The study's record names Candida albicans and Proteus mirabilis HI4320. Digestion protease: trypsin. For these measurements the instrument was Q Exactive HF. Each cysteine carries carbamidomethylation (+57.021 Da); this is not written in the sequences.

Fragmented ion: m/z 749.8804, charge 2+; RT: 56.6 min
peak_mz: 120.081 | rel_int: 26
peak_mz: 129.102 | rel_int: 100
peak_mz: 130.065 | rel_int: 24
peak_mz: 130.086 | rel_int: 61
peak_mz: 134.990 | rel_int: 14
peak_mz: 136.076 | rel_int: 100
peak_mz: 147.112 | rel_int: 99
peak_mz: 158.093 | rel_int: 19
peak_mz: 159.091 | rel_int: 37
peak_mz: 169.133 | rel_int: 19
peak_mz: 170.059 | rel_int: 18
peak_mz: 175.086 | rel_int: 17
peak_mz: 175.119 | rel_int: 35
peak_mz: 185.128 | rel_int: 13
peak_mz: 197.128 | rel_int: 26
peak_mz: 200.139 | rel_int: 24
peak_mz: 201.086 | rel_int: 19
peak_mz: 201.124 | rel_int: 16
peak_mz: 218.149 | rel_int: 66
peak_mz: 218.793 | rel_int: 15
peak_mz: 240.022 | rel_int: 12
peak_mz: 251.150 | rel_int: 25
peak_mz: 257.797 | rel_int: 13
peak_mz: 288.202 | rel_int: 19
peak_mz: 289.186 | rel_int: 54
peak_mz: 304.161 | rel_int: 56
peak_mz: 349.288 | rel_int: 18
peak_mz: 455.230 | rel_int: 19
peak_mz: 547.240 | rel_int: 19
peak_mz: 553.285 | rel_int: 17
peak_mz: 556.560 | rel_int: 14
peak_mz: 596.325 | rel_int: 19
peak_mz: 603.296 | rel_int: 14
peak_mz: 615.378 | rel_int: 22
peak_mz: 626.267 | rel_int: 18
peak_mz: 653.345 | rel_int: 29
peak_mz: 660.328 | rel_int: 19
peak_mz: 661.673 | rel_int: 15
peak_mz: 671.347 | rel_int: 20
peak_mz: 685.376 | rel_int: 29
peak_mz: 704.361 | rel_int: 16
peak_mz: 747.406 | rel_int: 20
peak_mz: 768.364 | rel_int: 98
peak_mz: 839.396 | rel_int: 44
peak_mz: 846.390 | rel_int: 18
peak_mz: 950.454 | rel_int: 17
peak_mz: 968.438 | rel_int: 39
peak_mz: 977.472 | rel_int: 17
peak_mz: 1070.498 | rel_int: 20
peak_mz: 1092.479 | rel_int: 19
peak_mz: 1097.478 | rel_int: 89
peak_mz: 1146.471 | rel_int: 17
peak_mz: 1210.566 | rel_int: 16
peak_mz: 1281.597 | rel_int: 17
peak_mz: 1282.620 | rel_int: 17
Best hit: RYYLGN(+0.98)AEEIAAK (secure, 98%)
Precursor mass error: -0.1 ppm
Share of listed intensity explained: 55%
Backbone bonds with an ion: 9 of 12
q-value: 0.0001
Protein match: 2,3-bisphosphoglycerate-dependent phosphoglycerate mutase (gpmA, B4EST0)
Measured neutral mass: 1497.746 Da
Labelled peaks: {"Y immonium": 136.076, "y1-H2O": 129.102, "y1": 147.112, "b6": 768.364, "b9": 1097.478, "y2": 218.149, "y1-NH3": 130.086, "y3": 289.186, "b7": 839.396, "b8": 968.438, "b5": 653.345, "y2-H2O": 200.139, "b4": 596.325, "internal-AE": 201.086, "b11": 1281.597, "b8-H2O": 950.454, "y2-NH3": 201.124, "b10": 1210.566, "internal-IA": 185.128}